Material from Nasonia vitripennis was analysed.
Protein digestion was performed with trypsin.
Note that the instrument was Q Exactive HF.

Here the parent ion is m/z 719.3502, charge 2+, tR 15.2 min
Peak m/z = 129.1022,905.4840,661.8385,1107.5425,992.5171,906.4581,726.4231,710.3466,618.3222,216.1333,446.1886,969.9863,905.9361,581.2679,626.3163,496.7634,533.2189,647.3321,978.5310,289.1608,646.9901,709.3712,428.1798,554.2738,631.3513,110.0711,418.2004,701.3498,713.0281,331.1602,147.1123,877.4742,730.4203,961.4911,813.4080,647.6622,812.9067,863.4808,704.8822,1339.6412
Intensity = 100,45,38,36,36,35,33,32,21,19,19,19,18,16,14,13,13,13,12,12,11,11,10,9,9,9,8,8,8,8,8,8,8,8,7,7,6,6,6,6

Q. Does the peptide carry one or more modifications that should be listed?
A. The answer is no.

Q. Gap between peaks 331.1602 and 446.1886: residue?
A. Here the gap is 115.0284, a match for aspartate (D) with its residue mass of 115.0269.

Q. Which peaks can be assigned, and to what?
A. [(289.16, "y3"), (418.20, "y4"), (581.27, "y5"), (709.37, "y6"), (905.48, "y8"), (992.52, "y9"), (496.76, "y9(2+)"), (1107.54, "y10"), (554.27, "y10(2+)"), (618.32, "y11(2+)"), (661.84, "y12(2+)"), (331.16, "b3"), (446.19, "b4"), (533.22, "b5"), (428.18, "b4-18"), (710.35, "p-18(2+)"), (216.13, "int(SK)")]

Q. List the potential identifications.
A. DSKDSPVKYEGGR, probability 99%

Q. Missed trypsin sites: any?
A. Uncut after K3 and K8; total 2.

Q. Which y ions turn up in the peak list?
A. y3, y4, y5, y6, y8, y9, y10, y11 and y12.

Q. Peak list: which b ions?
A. b3, b4 and b5.